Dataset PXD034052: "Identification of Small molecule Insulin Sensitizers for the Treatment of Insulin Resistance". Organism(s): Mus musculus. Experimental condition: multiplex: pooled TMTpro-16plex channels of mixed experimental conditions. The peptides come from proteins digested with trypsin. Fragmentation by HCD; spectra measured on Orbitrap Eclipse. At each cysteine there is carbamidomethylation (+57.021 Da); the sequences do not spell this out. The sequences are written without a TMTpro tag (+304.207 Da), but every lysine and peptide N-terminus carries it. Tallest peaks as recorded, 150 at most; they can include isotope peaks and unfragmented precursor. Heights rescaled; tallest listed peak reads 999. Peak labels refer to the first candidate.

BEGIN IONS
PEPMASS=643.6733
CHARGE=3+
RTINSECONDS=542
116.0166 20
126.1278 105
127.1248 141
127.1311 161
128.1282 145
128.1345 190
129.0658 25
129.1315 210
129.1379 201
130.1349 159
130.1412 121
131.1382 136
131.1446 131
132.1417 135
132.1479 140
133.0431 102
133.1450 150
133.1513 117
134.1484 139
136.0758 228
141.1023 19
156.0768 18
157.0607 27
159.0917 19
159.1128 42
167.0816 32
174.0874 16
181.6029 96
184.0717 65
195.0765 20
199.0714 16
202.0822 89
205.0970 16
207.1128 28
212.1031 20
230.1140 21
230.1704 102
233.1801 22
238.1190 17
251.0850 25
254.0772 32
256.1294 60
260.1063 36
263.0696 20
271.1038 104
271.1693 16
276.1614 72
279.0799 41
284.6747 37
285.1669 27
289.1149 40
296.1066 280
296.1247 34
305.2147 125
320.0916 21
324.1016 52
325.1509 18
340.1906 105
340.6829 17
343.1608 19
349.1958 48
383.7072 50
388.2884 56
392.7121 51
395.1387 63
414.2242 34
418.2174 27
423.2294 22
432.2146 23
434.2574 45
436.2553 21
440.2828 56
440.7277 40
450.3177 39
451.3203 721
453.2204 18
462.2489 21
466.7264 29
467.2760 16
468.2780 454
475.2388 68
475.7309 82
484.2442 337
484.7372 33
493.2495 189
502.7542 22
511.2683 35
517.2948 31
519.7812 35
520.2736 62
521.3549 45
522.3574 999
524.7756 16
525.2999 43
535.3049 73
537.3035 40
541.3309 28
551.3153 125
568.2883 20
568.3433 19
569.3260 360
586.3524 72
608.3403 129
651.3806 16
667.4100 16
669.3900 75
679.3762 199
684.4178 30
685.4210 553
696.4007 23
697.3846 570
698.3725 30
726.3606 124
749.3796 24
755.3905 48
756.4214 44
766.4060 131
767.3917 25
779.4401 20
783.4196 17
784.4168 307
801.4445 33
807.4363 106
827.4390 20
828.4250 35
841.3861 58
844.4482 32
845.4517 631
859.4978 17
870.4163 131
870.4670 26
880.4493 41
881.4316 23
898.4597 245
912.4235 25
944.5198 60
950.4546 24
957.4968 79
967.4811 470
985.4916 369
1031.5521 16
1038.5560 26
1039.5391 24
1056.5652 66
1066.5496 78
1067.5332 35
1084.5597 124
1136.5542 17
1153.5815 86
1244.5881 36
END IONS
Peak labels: 451.3203 [y1+ +K], 522.3574 [y2+ +A], 685.4210 [y3+ +Y], 845.4517 [y4+ +C], 423.2294 [y4++], 944.5198 [y5+ +V], 1031.5521 [y6+ +S], 468.2780 [b1+ +Y], 569.3260 [b2+ +T], 697.3846 [b3+ +Q], 784.4168 [b4+ +S], 898.4597 [b5+ +N], 985.4916 [b6+ +S], 1084.5597 [b7+ +V], 1244.5881 [b8+ +C], 667.4100 [y3-H2O+], 827.4390 [y4-H2O+], 828.4250 [y4-NH3+], 551.3153 [b2-H2O+], 679.3762 [b3-H2O+], 766.4060 [b4-H2O+], 767.3917 [b4-NH3+], 880.4493 [b5-H2O+], 881.4316 [b5-NH3+], 967.4811 [b6-H2O+], 1066.5496 [b7-H2O+], 1067.5332 [b7-NH3+], 440.2828 [a1+], 541.3309 [a2+], 669.3900 [a3+], 756.4214 [a4+], 870.4670 [a5+], 957.4968 [a6+], 1056.5652 [a7+], 174.0874 [int SN-CO], 184.0717 [int SN-H2O], 202.0822 [int SN], 212.1031 [int TQ-H2O], 230.1140 [int TQ], 260.1063 [int VC], 271.1038 [int SNS-H2O], 289.1149 [int SNS], 296.1066 [int CY-CO], 324.1016 [int CY], 395.1387 [int CYA], 133.0431 [imm C(cam)], 136.0758 [imm Y], 305.2147 [cleaved tag], 126.1278 [reporter ion], 127.1248 [reporter ion], 127.1311 [reporter ion], 128.1282 [reporter ion], 128.1345 [reporter ion], 129.1315 [reporter ion], 129.1379 [reporter ion], 130.1349 [reporter ion], 130.1412 [reporter ion], 131.1382 [reporter ion], 131.1446 [reporter ion], 132.1417 [reporter ion], 132.1479 [reporter ion], 133.1450 [reporter ion], 133.1513 [reporter ion], 134.1484 [reporter ion]
ID: YTQSNSVCYAK
Chance of being right: 99%
PTMs: only the fixed ones; Monoisotopic mass: 1927.9959 Da; Error: +1.1 ppm; Backbone bonds with an ion: 10 of 10; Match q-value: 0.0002; Protein match: Bifunctional purine biosynthesis protein ATIC (Atic, Q9CWJ9)